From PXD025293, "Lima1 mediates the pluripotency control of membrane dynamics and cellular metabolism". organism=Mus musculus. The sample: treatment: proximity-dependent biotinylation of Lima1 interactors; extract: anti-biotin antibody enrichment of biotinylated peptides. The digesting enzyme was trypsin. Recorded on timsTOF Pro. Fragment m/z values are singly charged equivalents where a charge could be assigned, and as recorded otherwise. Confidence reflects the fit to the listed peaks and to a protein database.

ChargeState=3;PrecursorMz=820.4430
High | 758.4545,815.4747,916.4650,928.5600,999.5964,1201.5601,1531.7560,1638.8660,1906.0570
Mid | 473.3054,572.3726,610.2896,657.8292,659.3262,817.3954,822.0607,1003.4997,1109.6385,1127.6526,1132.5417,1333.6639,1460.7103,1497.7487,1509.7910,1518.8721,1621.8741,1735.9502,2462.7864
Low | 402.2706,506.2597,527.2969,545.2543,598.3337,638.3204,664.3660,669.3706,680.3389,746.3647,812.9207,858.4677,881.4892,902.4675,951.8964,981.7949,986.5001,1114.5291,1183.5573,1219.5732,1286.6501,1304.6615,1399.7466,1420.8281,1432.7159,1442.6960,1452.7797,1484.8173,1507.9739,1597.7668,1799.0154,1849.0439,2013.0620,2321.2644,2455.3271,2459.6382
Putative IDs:
1. FFNHLSAVSESIQALGWVALAAK, 99%
Modified residues: none; Calculated monoisotopic mass: 2458.3009 Da; Precursor mass error: +2.6 ppm; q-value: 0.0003; Protein: Adenylyl cyclase-associated protein 1 (Cap1, P40124); Taxon: Mus musculus; Measured neutral mass: 2458.307 Da; Residues whose order the peaks leave open: F1-L5, L20-K23
Fragment ions: y8 at 815.47; b11-18 at 1201.56; b8 at 916.47; y9 at 928.56; b14 at 1531.76; y10 at 999.60; y7 at 758.45; y11 at 1127.65; b10 at 1132.54; b11^2 at 610.29; y6 at 572.37; b7 at 817.40; b13 at 1460.71; b12-18^2 at 657.83; b5 at 659.33; y5 at 473.31; b9 at 1003.50; b10-18 at 1114.53; b11 at 1219.57; a13 at 1432.72; y4 at 402.27; b13-18 at 1442.70; b6 at 746.36